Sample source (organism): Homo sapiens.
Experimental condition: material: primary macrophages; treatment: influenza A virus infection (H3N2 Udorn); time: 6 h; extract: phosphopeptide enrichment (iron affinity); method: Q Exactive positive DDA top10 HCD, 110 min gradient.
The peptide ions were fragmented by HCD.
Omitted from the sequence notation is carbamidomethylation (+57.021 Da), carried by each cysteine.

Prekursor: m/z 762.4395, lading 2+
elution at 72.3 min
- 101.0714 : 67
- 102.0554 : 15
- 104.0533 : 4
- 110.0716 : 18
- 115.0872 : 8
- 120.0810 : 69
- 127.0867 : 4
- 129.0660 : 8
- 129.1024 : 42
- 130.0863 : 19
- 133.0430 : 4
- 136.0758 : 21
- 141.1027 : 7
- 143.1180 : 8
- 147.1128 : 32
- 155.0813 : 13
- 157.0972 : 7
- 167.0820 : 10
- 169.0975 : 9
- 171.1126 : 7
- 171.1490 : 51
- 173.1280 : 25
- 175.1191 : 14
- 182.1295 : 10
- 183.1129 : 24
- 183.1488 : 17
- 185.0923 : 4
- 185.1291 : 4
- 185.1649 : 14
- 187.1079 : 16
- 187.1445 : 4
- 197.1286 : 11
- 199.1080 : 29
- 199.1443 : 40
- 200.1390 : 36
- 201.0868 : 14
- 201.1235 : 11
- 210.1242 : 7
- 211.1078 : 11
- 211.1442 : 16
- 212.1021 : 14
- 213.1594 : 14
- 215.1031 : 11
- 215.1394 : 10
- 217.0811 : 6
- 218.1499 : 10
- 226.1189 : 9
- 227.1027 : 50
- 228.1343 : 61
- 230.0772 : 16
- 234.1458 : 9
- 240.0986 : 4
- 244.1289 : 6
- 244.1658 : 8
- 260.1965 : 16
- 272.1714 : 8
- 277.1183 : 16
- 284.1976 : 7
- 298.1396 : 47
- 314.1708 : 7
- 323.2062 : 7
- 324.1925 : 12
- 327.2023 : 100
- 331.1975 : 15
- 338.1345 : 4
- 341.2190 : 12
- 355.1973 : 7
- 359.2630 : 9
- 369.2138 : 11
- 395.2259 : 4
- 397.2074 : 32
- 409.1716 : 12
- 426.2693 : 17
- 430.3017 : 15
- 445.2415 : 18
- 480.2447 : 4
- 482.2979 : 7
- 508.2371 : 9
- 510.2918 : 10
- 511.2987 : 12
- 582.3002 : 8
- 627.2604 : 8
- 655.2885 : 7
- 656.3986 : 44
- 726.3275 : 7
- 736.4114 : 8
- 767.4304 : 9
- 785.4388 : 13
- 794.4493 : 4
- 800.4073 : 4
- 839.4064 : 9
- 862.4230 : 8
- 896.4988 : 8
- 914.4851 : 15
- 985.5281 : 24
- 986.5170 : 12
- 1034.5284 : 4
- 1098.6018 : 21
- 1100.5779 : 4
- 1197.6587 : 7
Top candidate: VVQVLAEEPEAVLK
Confidence in the match: 0.99
Bond coverage: 11 of 13
Neutral mass: 1522.864 Da
Residues whose order the peaks leave open: P9-E10
Labelled peaks:
  101.0714 imm. Q
  102.0554 imm. E
  129.1024 y1-H2O
  130.0863 y1-NH3
  147.1128 y1
  171.1490 a2
  199.1443 b2
  260.1965 y2
  284.1976 VLA internal
  298.1396 PEA internal
  314.1708 LAE internal
  327.2023 b3
  341.2190 QVL internal
  359.2630 y3
  397.2074 PEAV internal
  426.2693 b4
  430.3017 y4
  510.2918 PEAVL internal
  656.3986 y6
  767.4304 y7-H2O
  785.4388 y7
  914.4851 y8
  985.5281 y9
  1098.6018 y10
  1197.6587 y11